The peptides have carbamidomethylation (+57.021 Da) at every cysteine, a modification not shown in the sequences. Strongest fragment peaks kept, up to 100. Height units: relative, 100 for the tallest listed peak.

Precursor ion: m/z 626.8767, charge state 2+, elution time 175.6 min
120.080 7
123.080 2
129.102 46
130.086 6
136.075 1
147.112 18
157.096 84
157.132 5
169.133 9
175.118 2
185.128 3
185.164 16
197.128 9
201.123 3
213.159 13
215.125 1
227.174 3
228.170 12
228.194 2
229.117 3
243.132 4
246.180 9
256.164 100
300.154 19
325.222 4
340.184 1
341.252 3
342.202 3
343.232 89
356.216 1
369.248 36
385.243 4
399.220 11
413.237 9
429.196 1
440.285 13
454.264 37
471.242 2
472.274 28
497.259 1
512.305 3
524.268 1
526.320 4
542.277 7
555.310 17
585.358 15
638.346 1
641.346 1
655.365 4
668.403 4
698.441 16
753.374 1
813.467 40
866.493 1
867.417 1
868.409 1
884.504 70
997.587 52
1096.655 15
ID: [+43.0058]-LVLADLLEPVK
Assignment confidence: firm, 99%
Precursor error: -4.0 ppm
Share of listed intensity explained: 94%
Bond coverage: 10 of 10
Measured neutral mass: 1251.739 Da
Stretches of unproven order: none
Fragment assignments: 129.102 is a1; 130.086 is y1-NH3; 147.112 is y1; 157.096 is b1; 157.132 is internal LA-CO; 169.133 is internal PV-CO; 185.128 is internal LA; 185.164 is internal VL-CO; 197.128 is internal PV; 201.123 is internal DL-CO; 213.159 is internal VL; 227.174 is internal LL; 228.170 is a2; 229.117 is internal DL; 243.132 is internal LE; 246.180 is y2; 256.164 is b2; 300.154 is internal LAD; 325.222 is y3-H2O; 340.184 is internal LEP; 341.252 is a3; 342.202 is internal DLL; 343.232 is y3; 356.216 is internal LLE; 369.248 is b3; 399.220 is internal VLAD; 413.237 is internal LADL; 440.285 is b4; 454.264 is y4-H2O; 471.242 is internal DLLE; 472.274 is y4; 555.310 is b5; 585.358 is y5; 698.441 is y6; 813.467 is y7; 866.493 is y8-H2O; 884.504 is y8; 997.587 is y9; 1096.655 is y10

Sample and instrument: The sample comes from Homo sapiens. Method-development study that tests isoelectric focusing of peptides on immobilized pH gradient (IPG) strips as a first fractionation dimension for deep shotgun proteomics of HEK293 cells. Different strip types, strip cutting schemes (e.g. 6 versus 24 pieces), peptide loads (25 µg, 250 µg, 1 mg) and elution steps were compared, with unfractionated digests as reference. Sample conditions: run type: fraction series; strain: HEK293; material: cells; dose: 1 mg peptide; fraction: 01. Digestion was done with trypsin. The fragments were produced by HCD.